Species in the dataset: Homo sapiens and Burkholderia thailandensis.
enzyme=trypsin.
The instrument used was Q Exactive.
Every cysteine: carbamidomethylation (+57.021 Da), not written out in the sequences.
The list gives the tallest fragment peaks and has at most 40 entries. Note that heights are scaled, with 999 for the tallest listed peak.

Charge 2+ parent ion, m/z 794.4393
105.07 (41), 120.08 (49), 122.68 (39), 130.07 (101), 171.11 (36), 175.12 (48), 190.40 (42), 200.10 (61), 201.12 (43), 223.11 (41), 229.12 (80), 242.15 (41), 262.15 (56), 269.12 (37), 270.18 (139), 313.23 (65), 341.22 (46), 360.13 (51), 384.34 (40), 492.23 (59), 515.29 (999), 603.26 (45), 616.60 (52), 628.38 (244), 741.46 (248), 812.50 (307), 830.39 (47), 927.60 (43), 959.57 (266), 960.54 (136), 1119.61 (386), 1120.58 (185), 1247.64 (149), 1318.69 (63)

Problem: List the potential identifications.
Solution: VGLAQCFALIPGVSR (99%)

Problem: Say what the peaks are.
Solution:
  175.12 y1
  262.15 y2
  515.29 y5
  628.38 y6
  741.46 y7
  812.50 y8
  959.57 y9
  1119.61 y10
  1247.64 y11
  1318.69 y12
  270.18 b3
  341.22 b4
  830.39 b8-NH3
  313.23 a4
  171.11 int GL
  200.10 int AQ
  242.15 int GLA
  360.13 int AQC
  492.23 int CFAL
  120.08 immonium F

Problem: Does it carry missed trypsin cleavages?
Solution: No missed cleavages.

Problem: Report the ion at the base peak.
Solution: The peak at m/z 515.29 belongs to y5, i.e. the last 5 residues (PGVSR), charge 1+.